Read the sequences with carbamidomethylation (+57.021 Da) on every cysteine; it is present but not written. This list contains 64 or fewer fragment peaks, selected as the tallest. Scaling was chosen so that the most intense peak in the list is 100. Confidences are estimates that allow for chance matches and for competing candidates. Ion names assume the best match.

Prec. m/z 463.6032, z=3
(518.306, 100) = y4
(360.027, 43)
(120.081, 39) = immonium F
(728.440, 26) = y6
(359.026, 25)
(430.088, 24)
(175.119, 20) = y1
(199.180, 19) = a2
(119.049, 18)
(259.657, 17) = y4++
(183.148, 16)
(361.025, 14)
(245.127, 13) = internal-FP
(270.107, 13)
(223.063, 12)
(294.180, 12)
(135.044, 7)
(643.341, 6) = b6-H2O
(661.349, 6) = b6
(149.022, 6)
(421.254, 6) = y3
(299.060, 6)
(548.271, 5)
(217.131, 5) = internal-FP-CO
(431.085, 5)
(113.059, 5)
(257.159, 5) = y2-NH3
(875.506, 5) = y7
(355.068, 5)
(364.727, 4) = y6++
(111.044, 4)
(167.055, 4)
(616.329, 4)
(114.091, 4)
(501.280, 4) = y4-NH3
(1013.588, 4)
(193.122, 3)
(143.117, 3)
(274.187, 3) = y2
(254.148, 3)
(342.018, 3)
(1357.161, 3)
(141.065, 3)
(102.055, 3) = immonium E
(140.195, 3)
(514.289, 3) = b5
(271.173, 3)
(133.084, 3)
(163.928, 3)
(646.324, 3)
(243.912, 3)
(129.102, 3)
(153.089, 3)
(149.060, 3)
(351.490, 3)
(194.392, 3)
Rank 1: LIGTEFPLPFVR
Reliability: very strong, 99%
Modifications: none
Elemental formula: C68H105N15O16
Calculated mass: 1387.7864 Da
Intensity explained: 50%
Bond coverage: 6 of 11
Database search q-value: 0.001
Protein match: Proliferation-associated protein A (prlA, Q1ZXG4)
Taxon: Dictyostelium discoideum

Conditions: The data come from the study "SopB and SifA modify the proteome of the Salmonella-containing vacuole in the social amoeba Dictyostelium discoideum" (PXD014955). Organisms in this study: Dictyostelium discoideum and Salmonella enterica subsp. enterica serovar Typhimurium str. 14028S. Recorded for this sample: fraction: gel slice 6. The protease here was trypsin. Which instrument and fragmentation? Q Exactive and HCD.